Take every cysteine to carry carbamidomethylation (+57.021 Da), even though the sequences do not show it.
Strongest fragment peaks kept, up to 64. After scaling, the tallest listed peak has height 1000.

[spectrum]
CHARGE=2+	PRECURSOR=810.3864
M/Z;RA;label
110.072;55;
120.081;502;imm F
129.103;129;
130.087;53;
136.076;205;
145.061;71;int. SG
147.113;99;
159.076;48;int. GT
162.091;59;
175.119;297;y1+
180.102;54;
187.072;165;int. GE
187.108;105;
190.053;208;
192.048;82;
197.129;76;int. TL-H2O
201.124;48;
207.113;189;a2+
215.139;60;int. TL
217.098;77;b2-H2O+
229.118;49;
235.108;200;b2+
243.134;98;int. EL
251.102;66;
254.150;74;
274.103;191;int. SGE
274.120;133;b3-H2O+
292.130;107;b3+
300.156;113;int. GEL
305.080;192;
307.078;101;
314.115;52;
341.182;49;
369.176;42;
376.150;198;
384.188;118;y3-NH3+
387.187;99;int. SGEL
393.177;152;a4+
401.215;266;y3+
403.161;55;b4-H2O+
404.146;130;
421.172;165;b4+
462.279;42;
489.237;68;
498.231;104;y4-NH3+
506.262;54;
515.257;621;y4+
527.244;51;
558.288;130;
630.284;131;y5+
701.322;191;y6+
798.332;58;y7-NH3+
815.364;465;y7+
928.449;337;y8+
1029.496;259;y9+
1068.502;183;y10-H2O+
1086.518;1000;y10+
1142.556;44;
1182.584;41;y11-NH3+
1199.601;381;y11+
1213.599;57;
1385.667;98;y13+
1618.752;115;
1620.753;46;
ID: FSGELGTLNADNPER - high, 99%
Theoretical neutral mass: 1618.7587 Da
Precursor mass error: -0.3 ppm
Intensity explained: 73%
Bonds covered: 12 of 14
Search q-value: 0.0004
Protein match: Uncharacterized protein LOC118278629 (LOC118278629, A0A9R0DHP3)
Location: 649-663
Measured neutral mass: 1618.758 Da
Stretches of unproven order: F1-S2, P13-E14

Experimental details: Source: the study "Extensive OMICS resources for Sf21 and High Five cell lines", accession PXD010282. Species in the dataset: Spodoptera frugiperda and Trichoplusia ni. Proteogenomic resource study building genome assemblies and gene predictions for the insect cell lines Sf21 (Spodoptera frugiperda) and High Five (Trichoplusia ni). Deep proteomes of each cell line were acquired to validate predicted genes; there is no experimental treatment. Sample details: strain: Sf21; material: cells; extract: tryptic peptides, high pH reversed-phase prefractionated; method: MaxQuant Andromeda peak list, HCD FTMS. Proteins were proteolysed with trypsin. Where isotope peaks gave a fragment's charge, it was converted to its singly charged m/z.